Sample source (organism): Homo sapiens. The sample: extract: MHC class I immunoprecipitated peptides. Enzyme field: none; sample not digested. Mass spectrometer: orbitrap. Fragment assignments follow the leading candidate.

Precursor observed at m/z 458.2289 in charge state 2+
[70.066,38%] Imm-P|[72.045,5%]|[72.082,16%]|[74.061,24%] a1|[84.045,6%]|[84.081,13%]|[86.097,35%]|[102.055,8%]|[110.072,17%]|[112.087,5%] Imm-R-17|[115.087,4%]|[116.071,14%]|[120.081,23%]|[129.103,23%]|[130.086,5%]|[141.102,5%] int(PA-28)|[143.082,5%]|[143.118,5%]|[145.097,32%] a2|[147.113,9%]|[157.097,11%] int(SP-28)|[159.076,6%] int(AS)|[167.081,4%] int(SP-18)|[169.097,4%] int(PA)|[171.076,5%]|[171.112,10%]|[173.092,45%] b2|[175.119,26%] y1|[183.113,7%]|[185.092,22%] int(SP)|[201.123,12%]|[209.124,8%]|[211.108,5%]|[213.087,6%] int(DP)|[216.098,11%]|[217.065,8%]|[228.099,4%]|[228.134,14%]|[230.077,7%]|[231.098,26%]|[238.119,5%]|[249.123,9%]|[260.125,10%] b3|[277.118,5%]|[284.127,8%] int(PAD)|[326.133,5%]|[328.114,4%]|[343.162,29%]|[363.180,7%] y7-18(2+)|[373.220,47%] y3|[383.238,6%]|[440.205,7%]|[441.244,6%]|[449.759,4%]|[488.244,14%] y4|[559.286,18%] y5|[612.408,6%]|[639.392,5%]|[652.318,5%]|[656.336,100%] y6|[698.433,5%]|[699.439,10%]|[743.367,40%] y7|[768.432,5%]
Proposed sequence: TASPADPTR
Confidence: very high
Modified residues: none | Precursor error: -2.7 ppm | Matched intensity: 53% | Bonds covered: 6 of 8 | Protein match: Histone-lysine N-methyltransferase 2B (KMT2B, Q9UMN6) | Position in protein: 2153-2161 | Protein's organism: Homo sapiens | Observed mass: 914.443 Da | Stretches of unproven order: T1-A2, P7-T8